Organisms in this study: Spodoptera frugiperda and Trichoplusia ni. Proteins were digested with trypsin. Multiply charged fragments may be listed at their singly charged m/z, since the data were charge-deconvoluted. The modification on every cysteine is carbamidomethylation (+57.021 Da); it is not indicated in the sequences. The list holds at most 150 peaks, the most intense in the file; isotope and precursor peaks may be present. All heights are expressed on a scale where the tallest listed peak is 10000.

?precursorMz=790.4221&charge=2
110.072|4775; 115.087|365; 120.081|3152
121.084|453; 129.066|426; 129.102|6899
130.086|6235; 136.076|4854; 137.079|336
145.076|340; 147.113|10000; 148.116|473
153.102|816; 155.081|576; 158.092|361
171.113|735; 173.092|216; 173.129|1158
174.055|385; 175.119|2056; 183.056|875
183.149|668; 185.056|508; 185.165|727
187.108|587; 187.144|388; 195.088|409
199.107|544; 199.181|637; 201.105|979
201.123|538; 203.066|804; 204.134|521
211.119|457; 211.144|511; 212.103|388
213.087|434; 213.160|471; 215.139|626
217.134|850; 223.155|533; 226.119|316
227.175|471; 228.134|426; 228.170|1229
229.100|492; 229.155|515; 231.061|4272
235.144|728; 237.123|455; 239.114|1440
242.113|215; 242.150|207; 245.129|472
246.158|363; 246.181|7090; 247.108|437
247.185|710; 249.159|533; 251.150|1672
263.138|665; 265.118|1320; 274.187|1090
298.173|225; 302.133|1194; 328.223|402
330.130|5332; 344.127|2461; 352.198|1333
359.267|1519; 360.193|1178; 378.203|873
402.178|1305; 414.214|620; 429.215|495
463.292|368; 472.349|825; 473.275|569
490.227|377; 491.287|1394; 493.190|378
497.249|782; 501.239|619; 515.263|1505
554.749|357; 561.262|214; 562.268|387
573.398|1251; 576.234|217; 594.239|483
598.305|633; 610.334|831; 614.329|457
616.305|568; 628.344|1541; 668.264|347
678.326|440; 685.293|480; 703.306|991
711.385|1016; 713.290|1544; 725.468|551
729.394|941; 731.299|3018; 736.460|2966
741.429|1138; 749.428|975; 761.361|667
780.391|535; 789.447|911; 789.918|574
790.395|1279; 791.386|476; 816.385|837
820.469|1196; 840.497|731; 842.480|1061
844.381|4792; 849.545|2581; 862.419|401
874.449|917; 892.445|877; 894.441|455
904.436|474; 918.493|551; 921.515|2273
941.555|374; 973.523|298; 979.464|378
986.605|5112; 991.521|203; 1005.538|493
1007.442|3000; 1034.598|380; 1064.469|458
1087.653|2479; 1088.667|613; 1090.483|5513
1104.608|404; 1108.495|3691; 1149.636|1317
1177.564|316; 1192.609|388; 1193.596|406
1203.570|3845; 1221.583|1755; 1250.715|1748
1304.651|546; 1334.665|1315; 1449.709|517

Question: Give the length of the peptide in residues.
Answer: It has 13 residues.

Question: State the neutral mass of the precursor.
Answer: 1578.830 Da, found by subtracting 1.00728 from the m/z and multiplying the difference by 2.

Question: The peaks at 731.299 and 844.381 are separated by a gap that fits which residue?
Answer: That is a gap of 113.082, so it matches leucine or isoleucine (L/I) (residue mass 113.084).

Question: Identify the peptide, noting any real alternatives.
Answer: DDVYTHLYTLIVK 99%

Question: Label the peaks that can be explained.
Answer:
H immonium 110.07
y1-H2O 129.10
y1-NH3 130.09
Y immonium 136.08
Y immonium M+1 137.08
y1 147.11
y1 M+1 148.12
int. IV-CO 185.17
int. TL-CO 187.14
int. LI-CO 199.18
a2 203.07
int. TH-CO 211.12
int. IV 213.16
int. TL 215.14
int. HL-CO 223.16
int. LI 227.18
y2-H2O 228.17
y2-NH3 229.16
b2 231.06
int. VY-CO 235.14
int. YT-CO 237.12
int. TH 239.11
y2 246.18
int. YT-H2O 247.11
y2 M+1 247.19
int. HL 251.15
int. VY 263.14
int. YT 265.12
a3 302.13
int. TLI 328.22
b3 330.13
int. THL 352.20
y3 359.27
int. LYT-H2O 360.19
int. LYT 378.20
int. YTH 402.18
int. HLY 414.21
y4 472.35
int. LYTL 491.29
b4 493.19
int. YTHL 515.26
b9(2+) 554.75
y5 573.40
b5-H2O 576.23
b5 594.24
a6 703.31
b6-H2O 713.29
b6 731.30
y6 736.46
a7 816.39
b7 844.38
y7 849.55
y8 986.61
b8 1007.44
y9 1087.65
b9-H2O 1090.48
b9 1108.50
b10-H2O 1203.57
b10 1221.58
y10 1250.72
b11 1334.67

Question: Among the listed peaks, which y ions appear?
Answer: y1, y2, y3, y4, y5, y6, y7, y8, y9 and y10.